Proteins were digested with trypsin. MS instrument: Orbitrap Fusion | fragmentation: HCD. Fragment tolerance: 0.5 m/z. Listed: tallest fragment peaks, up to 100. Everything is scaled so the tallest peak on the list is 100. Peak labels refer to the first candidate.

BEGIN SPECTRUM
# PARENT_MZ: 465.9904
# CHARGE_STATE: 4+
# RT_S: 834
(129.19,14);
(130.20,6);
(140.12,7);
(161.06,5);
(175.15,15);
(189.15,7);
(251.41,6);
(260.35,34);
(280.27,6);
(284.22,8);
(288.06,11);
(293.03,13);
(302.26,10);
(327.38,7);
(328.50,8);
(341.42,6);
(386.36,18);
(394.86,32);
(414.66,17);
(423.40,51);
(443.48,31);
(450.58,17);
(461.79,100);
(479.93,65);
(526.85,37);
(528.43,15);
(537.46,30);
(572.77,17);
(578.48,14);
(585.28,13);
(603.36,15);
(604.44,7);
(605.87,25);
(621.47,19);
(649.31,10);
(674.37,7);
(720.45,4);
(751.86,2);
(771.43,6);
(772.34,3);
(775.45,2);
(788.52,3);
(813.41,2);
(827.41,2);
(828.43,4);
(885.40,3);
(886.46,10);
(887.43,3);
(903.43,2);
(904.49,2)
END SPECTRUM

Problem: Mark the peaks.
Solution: 175.15 [y1 +R], 423.40 [y8^2], 479.93 [y9^2 +L], 572.77 [y11^2 +AD], 621.47 [y12^2 +P], 720.45 [y14^2 +PT], 578.48 [y16^3 +HR], 903.43 [b8], 674.37 [y6-17], 827.41 [y8-18], 828.43 [y8-17], 603.36 [b5-17], 885.40 [b8-18], 886.46 [b8-17], 443.48 [b8-18^2], 260.35 [b4^2 or y4^2], 394.86 [b7^2 or y7^2], 528.43 [b10-18^2 or y10-18^2], 537.46 [y10^2 or b10^2], 461.79 [precursor-18^4], 604.44 [b5-17 iso1], 887.43 [b8-17 iso1], 904.49 [b8 iso1]

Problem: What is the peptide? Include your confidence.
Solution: QHRPTPADLGPGDTSRR - 99%